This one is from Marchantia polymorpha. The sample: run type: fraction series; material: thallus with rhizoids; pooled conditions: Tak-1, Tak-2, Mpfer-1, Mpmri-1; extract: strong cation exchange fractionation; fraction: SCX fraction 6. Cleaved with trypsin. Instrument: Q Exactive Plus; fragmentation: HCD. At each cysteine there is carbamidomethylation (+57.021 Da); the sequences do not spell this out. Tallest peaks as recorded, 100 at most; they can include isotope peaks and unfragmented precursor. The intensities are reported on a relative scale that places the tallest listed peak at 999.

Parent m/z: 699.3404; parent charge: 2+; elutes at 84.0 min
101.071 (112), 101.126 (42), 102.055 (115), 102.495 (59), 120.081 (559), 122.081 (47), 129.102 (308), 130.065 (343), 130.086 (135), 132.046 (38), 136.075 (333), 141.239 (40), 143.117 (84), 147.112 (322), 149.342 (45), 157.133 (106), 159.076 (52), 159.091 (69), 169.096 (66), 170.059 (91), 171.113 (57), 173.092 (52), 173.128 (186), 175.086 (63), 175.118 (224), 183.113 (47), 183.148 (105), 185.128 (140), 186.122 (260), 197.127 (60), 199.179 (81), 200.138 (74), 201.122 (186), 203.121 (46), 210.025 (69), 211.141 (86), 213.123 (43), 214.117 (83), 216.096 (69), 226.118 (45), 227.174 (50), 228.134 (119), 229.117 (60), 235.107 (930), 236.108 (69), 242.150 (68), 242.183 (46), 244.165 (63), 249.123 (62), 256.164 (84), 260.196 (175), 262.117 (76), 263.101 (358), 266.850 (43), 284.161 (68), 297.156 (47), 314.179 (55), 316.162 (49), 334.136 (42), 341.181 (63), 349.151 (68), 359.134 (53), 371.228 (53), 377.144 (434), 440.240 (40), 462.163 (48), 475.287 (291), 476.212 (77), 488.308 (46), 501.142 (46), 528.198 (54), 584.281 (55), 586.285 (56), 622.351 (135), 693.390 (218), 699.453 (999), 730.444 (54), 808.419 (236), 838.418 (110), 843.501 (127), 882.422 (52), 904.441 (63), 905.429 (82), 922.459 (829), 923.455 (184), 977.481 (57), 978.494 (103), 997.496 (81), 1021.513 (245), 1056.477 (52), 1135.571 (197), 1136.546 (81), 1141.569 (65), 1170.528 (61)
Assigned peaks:
147.112  y1
260.196  y2
475.287  y4
622.351  y5
693.390  y6
808.419  y7
922.459  y8
1135.571  y10
263.101  b2
377.144  b3
476.212  b4
129.102  y1-H2O
130.086  y1-NH3
242.183  y2-H2O
371.228  y3-NH3
904.441  y8-H2O
905.429  y8-NH3
359.134  b3-H2O
235.107  a2
349.151  a3
186.122  int(NV-CO)
214.117  int(NV)
216.096  int(SQ)
242.150  int(QL)
262.117  int(FN)
334.136  int(DAF)
101.071  Q immonium
120.081  F immonium
236.108  a2 13C
923.455  y8 13C
Candidate: DFNVNDAFSQLK (prob. 99%)
PTMs: none
Calculated monoisotopic mass: 1396.6623 Da
Intensity explained: 51%
Bonds covered: 9 of 11
Residues the ladder does not order: D1-F2, S9-Q10